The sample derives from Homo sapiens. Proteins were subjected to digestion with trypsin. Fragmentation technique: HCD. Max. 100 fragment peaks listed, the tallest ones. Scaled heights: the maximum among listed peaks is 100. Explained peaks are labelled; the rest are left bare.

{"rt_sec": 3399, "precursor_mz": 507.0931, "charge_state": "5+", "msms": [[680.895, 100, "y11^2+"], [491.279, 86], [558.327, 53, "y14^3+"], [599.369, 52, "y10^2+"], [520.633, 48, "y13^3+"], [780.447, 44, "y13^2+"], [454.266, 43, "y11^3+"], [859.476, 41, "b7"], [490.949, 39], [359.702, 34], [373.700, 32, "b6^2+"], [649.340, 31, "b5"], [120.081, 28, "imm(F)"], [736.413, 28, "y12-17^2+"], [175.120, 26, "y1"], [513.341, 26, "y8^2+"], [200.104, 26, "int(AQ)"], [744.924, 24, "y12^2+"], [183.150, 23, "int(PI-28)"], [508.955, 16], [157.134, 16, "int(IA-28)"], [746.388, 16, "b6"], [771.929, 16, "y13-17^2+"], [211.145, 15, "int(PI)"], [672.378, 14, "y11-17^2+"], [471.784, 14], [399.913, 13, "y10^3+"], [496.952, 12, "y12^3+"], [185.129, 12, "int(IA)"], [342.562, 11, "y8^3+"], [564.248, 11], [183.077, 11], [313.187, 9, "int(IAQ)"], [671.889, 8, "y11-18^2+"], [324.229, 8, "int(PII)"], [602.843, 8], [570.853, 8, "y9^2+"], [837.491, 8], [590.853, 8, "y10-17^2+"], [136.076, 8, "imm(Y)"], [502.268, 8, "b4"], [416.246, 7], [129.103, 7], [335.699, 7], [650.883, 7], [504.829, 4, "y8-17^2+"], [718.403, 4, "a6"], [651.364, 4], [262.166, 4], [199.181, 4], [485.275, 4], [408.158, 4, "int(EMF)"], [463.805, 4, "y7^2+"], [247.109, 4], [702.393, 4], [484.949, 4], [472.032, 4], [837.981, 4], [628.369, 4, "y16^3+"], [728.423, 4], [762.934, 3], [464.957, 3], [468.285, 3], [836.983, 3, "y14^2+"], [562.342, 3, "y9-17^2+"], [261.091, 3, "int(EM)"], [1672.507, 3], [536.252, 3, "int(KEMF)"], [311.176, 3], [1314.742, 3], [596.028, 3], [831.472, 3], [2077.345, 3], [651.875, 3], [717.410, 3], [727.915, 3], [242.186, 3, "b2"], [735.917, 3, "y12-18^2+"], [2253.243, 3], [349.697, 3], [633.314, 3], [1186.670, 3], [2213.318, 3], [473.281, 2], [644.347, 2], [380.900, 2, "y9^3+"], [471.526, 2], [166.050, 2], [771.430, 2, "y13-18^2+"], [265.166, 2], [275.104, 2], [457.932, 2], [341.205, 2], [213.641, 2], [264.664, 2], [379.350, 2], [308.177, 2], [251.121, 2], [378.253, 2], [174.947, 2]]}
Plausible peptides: {"LKEMFPIIAQYGDVLVRNLRR": 0.99}
Mods: none
Chemical formula: C115H191N33O29S
Calculated monoisotopic mass: 2530.4206 Da
Bonds covered: 13 of 20
Protein match: Cytochrome P450 3A5 (CYP3A5, P20815)
Location: 142-162
Neutral mass: 2530.429 Da